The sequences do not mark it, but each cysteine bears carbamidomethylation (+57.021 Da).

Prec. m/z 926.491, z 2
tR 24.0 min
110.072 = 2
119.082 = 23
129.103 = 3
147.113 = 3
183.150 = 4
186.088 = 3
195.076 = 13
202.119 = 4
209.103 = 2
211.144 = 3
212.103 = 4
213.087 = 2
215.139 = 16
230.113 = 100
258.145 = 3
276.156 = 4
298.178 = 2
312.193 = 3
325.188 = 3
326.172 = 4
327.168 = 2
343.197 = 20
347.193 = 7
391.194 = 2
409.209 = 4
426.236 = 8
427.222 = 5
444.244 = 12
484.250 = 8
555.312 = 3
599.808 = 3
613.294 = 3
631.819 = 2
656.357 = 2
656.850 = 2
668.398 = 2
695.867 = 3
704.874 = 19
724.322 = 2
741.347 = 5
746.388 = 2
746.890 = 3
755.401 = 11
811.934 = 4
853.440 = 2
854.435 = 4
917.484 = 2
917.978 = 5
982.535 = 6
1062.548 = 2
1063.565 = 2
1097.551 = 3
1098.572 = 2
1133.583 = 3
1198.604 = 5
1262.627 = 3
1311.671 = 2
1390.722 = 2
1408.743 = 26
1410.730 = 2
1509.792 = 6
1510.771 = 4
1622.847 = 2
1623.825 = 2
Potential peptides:
1) TQITPLTDKIQEHAEK 99%
Modifications: none
Elemental formula: C80H134N22O28
Explained intensity: 82%
Bonds covered: 14 of 15
Protein's organism: Salmo salar
Neutral mass: 1850.967 Da
Annotation:
imm(H)	110.07
y1-H2O	129.10
y1	147.11
int. PL-CO	183.15
a2	202.12
int. HA	209.10
int. PL	211.14
b2-H2O	212.10
b2-NH3	213.09
int. IT	215.14
b2	230.11
y2-H2O	258.15
y2	276.16
int. ITP	312.19
b3-H2O	325.19
b3-NH3	326.17
b3	343.20
y3	347.19
b4-H2O	426.24
b4-NH3	427.22
b4	444.24
y4	484.25
int. PLTDK	555.31
y10 2+	599.81
y5	613.29
y11 2+	656.36
int. PLTDKI	668.40
y12-H2O 2+	695.87
y12 2+	704.87
y6-NH3	724.32
y6	741.35
y13-H2O 2+	746.39
y13-NH3 2+	746.89
y13 2+	755.40
y14 2+	811.93
b15 2+	853.44
y7	854.44
precursor-H2O 2+	917.48
precursor-NH3 2+	917.98
y8	982.54
y9	1097.55
y10	1198.60
y11	1311.67
y12-H2O	1390.72
y12	1408.74
y13	1509.79

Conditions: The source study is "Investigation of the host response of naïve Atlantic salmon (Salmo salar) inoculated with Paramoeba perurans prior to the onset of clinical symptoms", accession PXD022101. The sample was sourced from Salmo salar. Sample details: material: blood serum. The proteins were cleaved with trypsin. Acquisition: HCD on Q Exactive.